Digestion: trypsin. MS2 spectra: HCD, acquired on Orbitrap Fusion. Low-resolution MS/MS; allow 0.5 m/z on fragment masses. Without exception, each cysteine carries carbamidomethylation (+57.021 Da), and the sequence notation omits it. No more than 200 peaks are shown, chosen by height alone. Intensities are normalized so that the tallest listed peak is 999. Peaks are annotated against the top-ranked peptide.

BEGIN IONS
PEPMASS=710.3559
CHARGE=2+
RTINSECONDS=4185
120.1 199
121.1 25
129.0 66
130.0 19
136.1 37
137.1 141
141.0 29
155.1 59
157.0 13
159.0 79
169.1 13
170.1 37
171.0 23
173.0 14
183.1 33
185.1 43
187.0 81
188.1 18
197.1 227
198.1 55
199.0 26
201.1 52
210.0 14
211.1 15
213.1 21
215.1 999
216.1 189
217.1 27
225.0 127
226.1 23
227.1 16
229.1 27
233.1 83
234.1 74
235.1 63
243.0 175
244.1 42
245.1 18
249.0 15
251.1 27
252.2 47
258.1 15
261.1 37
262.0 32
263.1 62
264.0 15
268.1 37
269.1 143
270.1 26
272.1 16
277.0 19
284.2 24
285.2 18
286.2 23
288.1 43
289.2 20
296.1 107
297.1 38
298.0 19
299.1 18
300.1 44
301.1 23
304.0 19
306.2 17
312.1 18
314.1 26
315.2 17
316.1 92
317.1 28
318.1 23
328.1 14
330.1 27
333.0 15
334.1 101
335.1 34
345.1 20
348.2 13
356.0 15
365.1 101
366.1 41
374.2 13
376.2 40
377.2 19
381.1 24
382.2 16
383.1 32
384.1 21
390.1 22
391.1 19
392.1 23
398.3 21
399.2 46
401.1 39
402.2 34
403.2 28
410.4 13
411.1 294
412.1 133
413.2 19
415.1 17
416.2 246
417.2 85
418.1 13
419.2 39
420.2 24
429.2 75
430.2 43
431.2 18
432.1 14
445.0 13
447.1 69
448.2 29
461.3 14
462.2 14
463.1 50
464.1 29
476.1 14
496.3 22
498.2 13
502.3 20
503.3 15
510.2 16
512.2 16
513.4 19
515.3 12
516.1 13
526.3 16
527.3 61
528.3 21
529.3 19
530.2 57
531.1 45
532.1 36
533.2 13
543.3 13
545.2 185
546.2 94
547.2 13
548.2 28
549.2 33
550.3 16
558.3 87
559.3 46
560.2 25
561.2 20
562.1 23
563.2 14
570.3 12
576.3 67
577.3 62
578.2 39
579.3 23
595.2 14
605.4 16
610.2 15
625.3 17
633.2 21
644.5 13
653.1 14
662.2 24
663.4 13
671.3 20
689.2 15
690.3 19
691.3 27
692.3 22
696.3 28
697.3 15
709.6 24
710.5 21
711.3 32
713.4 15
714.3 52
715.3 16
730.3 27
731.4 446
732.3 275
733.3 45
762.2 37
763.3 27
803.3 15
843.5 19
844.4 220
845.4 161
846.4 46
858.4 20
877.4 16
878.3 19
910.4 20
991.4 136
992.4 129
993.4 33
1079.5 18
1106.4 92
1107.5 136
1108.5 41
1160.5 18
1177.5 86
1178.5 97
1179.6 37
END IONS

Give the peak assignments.
155.1 is y1 +K(+8); 269.1 is y2 +N; 416.2 is y3 +F; 545.2 is y4 +E; 731.4 is y5 +W; 844.4 is y6 +I; 991.4 is y7 +F; 1106.4 is y8 +D; 1177.5 is y9 +A; 243.0 is b2 +EI; 314.1 is b3 +A; 429.2 is b4 +D; 576.3 is b5 +F; 137.1 is y1-H2O; 251.1 is y2-H2O; 399.2 is y3-NH3; 714.3 is y5-NH3; 225.0 is b2-H2O; 296.1 is b3-H2O; 411.1 is b4-H2O; 558.3 is b5-H2O; 671.3 is b6-H2O; 215.1 is a2; 401.1 is a4; 120.1 is imm. F; 159.0 is imm. W; 417.2 is y3 13C; 715.3 is y5-NH3 13C; 732.3 is y5 13C

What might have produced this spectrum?
EIADFIWEFNK(+8) (99%)

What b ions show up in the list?
b2, b3, b4 and b5.

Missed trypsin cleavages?
There are none.

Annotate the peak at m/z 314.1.
The m/z 314.1 peak is b3, meaning the first 3 residues (EIA), charge 1+.